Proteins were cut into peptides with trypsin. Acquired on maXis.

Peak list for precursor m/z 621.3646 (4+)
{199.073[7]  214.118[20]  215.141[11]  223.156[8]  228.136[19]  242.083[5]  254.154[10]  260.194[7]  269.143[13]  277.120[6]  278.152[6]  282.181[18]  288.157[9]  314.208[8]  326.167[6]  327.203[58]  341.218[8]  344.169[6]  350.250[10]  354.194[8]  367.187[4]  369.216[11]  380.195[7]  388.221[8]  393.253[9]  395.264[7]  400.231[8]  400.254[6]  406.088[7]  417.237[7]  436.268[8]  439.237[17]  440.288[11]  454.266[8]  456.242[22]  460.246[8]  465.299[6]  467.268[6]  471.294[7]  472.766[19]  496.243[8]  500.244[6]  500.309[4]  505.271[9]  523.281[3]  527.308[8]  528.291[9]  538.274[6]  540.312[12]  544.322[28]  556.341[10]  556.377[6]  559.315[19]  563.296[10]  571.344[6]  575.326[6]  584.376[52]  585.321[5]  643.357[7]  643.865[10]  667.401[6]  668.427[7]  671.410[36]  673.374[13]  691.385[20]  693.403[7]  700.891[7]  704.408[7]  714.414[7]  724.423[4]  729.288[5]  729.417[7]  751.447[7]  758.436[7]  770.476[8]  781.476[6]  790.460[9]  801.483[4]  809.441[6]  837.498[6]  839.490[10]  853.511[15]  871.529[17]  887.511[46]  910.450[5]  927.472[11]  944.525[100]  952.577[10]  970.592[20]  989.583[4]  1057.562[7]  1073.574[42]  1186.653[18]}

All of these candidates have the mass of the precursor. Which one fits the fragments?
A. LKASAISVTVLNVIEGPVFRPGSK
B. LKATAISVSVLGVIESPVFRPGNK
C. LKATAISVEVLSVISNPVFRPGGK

Option A.

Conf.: high
Annotated peaks:
388.221: y(4)
544.322: y(5)
691.385: y(6)
790.460: y(7)
887.511: y(8)
944.525: y(9)
472.766: y(9)^2
1073.574: y(10)
1186.653: y(11)
643.357: y(12)^2
467.268: y(13)^3
400.254: b(4)
471.294: b(5)
584.376: b(6)
671.410: b(7)
770.476: b(8)
871.529: b(9)
436.268: b(9)^2
970.592: b(10)
673.374: y(6)-H2O
528.291: y(10)-H2O^2
585.321: y(11)-NH3^2
454.266: b(5)-NH3
327.203: b(7)-H2O^2
853.511: b(9)-H2O
952.577: b(10)-H2O
214.118: int NV
228.136: int LN
288.157: int SVT
314.208: int TVL
440.288: int LNVI
456.242: int NVIE